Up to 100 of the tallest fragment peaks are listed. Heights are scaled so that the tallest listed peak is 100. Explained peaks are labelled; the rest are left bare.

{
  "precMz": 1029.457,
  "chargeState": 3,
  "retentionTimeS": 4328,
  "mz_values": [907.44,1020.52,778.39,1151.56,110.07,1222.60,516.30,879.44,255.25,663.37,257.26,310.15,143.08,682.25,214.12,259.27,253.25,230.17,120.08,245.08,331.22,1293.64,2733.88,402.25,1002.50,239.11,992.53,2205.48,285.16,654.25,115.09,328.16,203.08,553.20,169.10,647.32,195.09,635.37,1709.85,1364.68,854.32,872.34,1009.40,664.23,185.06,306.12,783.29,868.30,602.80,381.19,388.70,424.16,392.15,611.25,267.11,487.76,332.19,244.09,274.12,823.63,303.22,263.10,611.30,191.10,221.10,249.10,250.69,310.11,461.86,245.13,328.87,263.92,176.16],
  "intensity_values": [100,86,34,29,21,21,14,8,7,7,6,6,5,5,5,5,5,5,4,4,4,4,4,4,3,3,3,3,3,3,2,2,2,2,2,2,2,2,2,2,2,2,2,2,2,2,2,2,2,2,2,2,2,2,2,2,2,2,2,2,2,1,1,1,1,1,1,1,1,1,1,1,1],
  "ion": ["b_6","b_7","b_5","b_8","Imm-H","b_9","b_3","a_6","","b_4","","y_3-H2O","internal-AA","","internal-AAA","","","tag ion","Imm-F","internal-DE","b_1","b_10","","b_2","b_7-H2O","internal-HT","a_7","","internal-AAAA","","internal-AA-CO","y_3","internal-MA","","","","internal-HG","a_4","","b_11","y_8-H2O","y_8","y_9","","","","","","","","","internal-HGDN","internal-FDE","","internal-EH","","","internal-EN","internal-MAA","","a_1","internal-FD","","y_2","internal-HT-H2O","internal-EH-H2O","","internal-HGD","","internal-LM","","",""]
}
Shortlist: {"(tmt)-TANFDELMAAAAAAAENGEHGDNEEHTA": "99%"}
Mods: a TMT 6/10/11-plex tag on the N-terminus; Chemical formula: C124[13C]4H193N36[15N]O50S; Monoisotopic mass: 3085.3522 Da; Explained intensity: 85%; Bond coverage: 15 of 27; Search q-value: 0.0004; Precursor neutral mass: 3085.349 Da; Order not shown by the fragments: A12-E19, G21-E25, T27-A28

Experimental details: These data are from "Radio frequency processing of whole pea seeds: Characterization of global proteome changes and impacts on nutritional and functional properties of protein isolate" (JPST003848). Sample: Lathyrus oleraceus subsp. oleraceus. The digestion used trypsin. Measured on Q Exactive.